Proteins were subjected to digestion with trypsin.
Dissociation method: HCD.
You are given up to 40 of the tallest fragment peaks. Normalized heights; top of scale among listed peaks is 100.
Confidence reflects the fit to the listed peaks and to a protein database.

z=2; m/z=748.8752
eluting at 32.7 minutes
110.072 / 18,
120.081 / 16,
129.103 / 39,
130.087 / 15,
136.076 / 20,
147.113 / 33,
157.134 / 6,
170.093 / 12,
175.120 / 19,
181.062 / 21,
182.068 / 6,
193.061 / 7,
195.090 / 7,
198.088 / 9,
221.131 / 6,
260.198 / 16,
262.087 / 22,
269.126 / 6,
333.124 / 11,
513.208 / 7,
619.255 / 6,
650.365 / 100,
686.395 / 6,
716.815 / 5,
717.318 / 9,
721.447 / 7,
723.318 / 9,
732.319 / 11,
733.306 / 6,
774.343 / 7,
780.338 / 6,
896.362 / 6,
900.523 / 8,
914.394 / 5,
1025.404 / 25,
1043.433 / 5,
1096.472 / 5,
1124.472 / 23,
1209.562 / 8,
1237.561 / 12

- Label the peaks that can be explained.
  147.113: y1 | 260.198: y2 | 619.255: b5 | 733.306: b7 | 896.362: b8 | 1025.404: b9 | 513.208: b9^2+ | 1124.472: b10 | 1237.561: b11 | 129.103: y1-H2O | 130.087: y1-NH3 | 1096.472: a10 | 1209.562: a11 | 136.076: immonium Y

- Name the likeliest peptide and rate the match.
  SMREDGGYEVILK
Certainty: high

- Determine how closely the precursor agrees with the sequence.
  theoretical_mz=748.8743; error=+1.2 ppm.

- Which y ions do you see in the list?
  y1 and y2.

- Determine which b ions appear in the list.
  b5, b7, b8, b9, b10 and b11.

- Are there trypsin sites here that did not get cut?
  Yes, 1: after R3.